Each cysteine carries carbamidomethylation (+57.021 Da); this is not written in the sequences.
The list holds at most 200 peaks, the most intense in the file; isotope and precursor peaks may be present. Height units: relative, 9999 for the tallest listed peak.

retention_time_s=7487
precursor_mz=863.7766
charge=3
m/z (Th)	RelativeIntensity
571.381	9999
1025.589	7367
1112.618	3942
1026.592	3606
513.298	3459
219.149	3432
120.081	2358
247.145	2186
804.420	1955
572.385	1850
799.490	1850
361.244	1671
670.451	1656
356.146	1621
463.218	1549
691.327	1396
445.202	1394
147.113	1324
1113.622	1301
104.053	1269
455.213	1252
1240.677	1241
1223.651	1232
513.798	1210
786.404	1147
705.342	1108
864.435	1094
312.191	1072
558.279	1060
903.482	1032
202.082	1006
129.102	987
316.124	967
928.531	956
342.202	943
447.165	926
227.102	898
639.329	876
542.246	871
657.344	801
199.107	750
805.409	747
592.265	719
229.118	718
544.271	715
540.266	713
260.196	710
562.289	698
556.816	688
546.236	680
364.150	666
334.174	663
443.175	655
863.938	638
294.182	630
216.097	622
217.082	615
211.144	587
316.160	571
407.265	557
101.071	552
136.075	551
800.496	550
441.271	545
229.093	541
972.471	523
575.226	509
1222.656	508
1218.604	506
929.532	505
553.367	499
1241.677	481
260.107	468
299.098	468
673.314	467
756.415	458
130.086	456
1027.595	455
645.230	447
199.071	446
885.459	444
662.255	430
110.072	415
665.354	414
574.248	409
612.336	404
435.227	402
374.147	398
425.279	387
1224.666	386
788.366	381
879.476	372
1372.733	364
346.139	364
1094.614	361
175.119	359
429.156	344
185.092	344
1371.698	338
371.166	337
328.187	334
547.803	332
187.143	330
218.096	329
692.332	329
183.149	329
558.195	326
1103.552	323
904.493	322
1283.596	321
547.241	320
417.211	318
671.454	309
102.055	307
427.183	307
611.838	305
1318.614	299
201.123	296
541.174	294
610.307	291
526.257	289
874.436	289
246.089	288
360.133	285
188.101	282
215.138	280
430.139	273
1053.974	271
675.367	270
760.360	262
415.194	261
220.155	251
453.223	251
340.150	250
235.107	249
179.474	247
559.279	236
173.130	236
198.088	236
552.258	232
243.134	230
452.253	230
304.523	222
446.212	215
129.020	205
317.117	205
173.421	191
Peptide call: VFSEVELVSNNMQSPEEVPITLK (very strong, 99%)
Modified residues: none; Molecular formula: C114H185N27O39S; Calculated monoisotopic mass: 2588.3044 Da; Precursor error: +1.4 ppm; Share of listed intensity explained: 80%; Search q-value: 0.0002; Source protein: Dipeptidase 1 (Dpep1, P31428); Position in protein: 349-371; Taxon: Mus musculus; Measured neutral mass: 2588.308 Da; Order not shown by the fragments: V1-F2, S9-N11, P19-I20
Fragment annotation:
Imm-Q 101.071
Imm-E 102.055
Imm-M 104.053
Imm-F 120.081
y1-H2O 129.102
y1-NH3 130.086
y1 147.113
internal PI-CO 183.149
internal SP 185.092
internal IT-CO 187.143
internal QS-CO 188.101
internal QS-H2O 198.088
internal SE-H2O 199.071
internal PE-CO 199.107
internal EV-CO 201.123
internal SN 202.082
internal PI 211.144
internal IT 215.138
internal QS 216.097
internal SE 217.082
internal NM-CO 218.096
a2 219.149
a2 isotope 220.155
internal PE 227.102
internal NN 229.093
internal EV 229.118
internal FS 235.107
internal EL 243.134
internal NM 246.089
b2 247.145
internal MQ 260.107
y2 260.196
internal PIT-H2O 294.182
internal PIT 312.191
internal SNN 316.124
b3-H2O 316.160
b3 334.174
internal VEL 342.202
internal FSE-H2O 346.139
internal PEE 356.146
internal NNM 360.133
y3 361.244
internal FSE 364.150
internal NMQ 374.147
internal VSNN 415.194
internal PITL 425.279
internal VELV 441.271
internal SPEE 443.175
b4-H2O 445.202
internal SNNM 447.165
internal PEEV 455.213
b4 463.218
y9 2+ 513.298
y9 2+ isotope 513.798
b5-H2O 544.271
y10-H2O 2+ 547.803
y5-H2O 553.367
y10 2+ 556.816
b5 562.289
y5 571.381
y5 isotope 572.385
y11-H2O 2+ 611.838
y11-NH3 2+ 612.336
internal PEEVPI 665.354
y6 670.451
y6 isotope 671.454
b6-H2O 673.314
b6 691.327
b6 isotope 692.332
b7-H2O 786.404
y7 799.490
y7 isotope 800.496
b7 804.420
b8-H2O 885.459
b8 903.482
b8 isotope 904.493
y8 928.531
y8 isotope 929.532
y9 1025.589
y9 isotope 1026.592
y9 2nd isotope 1027.595
y10-H2O 1094.614
y10 1112.618
y10 isotope 1113.622
b11 1218.604
y11-H2O 1222.656
y11-NH3 1223.651
y11 1240.677
y11 isotope 1241.677
y12 1371.698

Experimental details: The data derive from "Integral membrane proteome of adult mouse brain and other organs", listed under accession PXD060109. Biological source: Mus musculus. Experimental condition: genotype: wild type; material: heart; extract: integral membrane fraction (carbonate-extracted); time: adult. Proteolysis was carried out with trypsin.